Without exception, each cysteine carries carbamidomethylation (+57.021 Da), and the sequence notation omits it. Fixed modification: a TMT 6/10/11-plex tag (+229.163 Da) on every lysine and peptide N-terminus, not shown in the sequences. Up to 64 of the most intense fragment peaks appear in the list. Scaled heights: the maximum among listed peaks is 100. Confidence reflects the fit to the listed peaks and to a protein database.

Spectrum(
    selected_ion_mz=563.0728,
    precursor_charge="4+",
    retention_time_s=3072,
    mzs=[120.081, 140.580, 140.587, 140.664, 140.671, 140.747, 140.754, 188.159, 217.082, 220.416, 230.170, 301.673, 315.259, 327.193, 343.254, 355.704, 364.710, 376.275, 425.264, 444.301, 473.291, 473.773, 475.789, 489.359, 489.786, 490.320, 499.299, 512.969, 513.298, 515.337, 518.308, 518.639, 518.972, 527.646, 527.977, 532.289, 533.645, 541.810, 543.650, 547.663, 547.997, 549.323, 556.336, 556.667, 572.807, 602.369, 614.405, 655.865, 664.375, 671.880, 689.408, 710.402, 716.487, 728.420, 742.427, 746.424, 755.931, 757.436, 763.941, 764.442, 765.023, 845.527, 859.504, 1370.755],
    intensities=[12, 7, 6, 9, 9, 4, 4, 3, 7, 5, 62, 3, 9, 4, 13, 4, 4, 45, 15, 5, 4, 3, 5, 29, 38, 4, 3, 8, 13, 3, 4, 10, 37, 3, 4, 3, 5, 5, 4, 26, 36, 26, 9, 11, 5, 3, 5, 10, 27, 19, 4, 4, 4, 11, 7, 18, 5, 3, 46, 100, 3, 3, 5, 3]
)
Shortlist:
- ITASSGLSESEIENLIK - near certain
Formula: C92[13C]8H171N21[15N]2O34 | Mass error: +2.4 ppm | Organism: Oceanidesulfovibrio marinus | Order not fixed by the main ion series: S8-I12, N14-L15
Peak annotations: 230.170: intact tag; 376.275: y1; 489.359: y2; 746.424: b6; 343.254: b1; 728.420: b6-H2O; 315.259: a1; 444.301: b2; 859.504: b7; 689.408: b5; 716.487: y4; 602.369: b4; 515.337: b3; 845.527: y5

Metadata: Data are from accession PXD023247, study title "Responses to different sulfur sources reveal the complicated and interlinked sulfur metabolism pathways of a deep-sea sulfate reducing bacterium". The specimen is from Oceanidesulfovibrio marinus. The sample: run type: fraction series; strain: CS1; material: cells. Proteolysis was carried out with trypsin. For these measurements the instrument was Q Exactive Plus and fragmentation was done by HCD.